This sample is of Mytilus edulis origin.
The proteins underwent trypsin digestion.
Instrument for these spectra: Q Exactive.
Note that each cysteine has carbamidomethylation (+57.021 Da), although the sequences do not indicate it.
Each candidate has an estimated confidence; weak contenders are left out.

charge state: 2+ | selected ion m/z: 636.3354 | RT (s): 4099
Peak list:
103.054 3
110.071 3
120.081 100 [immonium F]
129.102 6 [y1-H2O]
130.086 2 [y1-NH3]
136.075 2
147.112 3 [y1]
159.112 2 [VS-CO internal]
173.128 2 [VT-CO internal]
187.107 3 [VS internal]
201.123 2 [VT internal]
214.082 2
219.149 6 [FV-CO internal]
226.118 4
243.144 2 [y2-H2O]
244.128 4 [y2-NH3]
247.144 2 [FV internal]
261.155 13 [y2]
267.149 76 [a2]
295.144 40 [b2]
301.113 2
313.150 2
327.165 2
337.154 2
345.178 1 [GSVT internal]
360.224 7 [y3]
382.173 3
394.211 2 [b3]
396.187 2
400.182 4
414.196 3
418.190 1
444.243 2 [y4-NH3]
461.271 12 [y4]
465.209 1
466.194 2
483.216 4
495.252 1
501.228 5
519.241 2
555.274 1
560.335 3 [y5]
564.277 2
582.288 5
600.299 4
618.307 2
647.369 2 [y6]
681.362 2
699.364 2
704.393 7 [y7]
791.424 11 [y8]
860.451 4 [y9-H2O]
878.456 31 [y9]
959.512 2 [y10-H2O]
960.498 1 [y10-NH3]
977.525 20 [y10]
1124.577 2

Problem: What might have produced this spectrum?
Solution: FFVSSGSVTVNK, probability 99%

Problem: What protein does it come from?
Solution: F-ATPase delta subunit (MEDL_4735, A0A8S3Q2E4), residues 92 to 103.

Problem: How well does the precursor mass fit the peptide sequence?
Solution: The mass error is +0.4 ppm, as the calculated m/z is 636.3352.